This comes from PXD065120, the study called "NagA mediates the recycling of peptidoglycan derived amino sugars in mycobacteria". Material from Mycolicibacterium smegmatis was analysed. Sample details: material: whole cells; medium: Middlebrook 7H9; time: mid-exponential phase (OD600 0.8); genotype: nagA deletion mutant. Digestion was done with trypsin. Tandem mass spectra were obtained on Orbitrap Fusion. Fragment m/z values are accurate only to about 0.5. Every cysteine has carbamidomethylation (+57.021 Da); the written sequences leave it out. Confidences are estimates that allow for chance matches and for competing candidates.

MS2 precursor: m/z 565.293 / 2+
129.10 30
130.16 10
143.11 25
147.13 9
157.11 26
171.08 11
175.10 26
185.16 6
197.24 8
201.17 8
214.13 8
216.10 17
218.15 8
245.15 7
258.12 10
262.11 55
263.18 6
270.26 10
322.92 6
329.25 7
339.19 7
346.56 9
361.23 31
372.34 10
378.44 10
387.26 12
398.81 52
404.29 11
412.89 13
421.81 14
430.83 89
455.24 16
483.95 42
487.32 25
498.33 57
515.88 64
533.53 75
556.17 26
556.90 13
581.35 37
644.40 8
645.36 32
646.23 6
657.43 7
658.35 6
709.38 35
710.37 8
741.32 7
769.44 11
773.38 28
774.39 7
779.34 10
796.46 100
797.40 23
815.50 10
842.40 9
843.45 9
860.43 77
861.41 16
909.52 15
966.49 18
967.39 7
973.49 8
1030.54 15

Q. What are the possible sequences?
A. VGISQM[Oxidation]HVSR [firm, 99%]

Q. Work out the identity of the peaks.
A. y1 at 175.10, y2 at 262.11, y3 at 361.23, y4 at 498.33, y5 at 645.36, y6 at 773.38, y6²⁺ at 387.26, y7 at 860.43, y7²⁺ at 430.83, y8 at 973.49, y8²⁺ at 487.32, y9 at 1030.54, y9²⁺ at 515.88, b2 at 157.11, b3 at 270.26, b7 at 769.44, y2-NH3 at 245.15, y7-H2O at 842.40, b4-H2O at 339.19, a2 at 129.10, a4 at 329.25, a7 at 741.32, precursor-H2O²⁺ at 556.17, y5 13C at 646.23, y6 13C at 774.39, y7 13C at 861.41

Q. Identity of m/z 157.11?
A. The peak at m/z 157.11 is b2: the first 2 residues (VG), charge 1+.

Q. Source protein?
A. RNA polymerase sigma-F factor (MSMEG_1804, A0QTD8), residues 227 to 236.

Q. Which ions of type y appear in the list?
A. y1, y2, y3, y4, y5, y6, y7, y8 and y9.